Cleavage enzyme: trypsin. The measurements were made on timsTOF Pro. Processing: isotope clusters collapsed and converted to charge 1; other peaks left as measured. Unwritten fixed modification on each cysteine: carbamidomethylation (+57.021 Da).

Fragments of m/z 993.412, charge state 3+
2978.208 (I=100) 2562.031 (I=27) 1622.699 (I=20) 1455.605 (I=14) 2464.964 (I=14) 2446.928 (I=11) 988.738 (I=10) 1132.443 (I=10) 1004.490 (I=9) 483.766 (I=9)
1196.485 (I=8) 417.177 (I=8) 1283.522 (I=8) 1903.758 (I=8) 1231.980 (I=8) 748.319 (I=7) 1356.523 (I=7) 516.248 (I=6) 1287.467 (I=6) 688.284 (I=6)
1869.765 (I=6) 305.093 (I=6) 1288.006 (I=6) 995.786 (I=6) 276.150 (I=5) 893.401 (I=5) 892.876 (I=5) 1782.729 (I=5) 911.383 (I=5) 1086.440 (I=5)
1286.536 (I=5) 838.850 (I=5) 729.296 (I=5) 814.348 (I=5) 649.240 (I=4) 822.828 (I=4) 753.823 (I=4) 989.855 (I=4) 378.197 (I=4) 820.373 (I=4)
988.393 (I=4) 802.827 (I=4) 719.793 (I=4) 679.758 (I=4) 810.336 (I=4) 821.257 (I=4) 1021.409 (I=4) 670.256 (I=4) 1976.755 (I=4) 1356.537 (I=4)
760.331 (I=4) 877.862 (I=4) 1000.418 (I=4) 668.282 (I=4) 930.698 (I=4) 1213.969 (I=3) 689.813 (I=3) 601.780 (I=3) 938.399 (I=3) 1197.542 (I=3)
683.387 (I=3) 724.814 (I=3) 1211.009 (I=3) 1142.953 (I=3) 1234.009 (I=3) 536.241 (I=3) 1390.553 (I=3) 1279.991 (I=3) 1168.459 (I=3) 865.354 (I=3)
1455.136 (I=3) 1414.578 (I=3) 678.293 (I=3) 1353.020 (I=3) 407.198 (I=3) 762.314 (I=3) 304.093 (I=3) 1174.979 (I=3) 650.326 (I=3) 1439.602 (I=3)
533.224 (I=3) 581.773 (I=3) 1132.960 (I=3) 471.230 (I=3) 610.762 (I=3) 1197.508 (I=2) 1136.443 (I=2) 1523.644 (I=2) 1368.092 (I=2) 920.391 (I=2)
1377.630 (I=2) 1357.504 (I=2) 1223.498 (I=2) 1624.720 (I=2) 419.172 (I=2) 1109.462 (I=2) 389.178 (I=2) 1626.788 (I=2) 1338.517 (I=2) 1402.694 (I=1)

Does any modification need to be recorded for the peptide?
Modifications to report: none.

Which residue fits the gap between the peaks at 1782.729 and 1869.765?
gap=87.036; residue=serine (S); residue mass=87.032

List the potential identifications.
DMGLVNSGTKCGDGMVCSNGECIEMEK (prob. 0.99)

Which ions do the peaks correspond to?
- 304.09: b3+
- 389.18: y3-H2O+
- 407.20: y3+
- 417.18: b4+
- 516.25: b5+
- 536.24: y4+
- 601.78: b12-H2O++
- 610.76: b12++
- 668.28: b13++
- 670.26: y11-NH3++
- 688.28: b14-NH3++
- 719.79: y12-NH3++
- 762.31: b15++
- 911.38: y25+++
- 920.39: y7-H2O+
- 938.40: y7+
- 1109.46: y9+
- 1174.98: y21++
- 1196.49: y10+
- 1223.50: y22-NH3++
- 1231.98: y22++
- 1286.54: b24++
- 1338.52: y11-H2O+
- 1356.52: y11+
- 1455.61: y12+
- 1523.64: b15+
- 1622.70: b16+
- 1782.73: b17+
- 1869.77: b18+
- 2562.03: y23+
- 2978.21: precursor+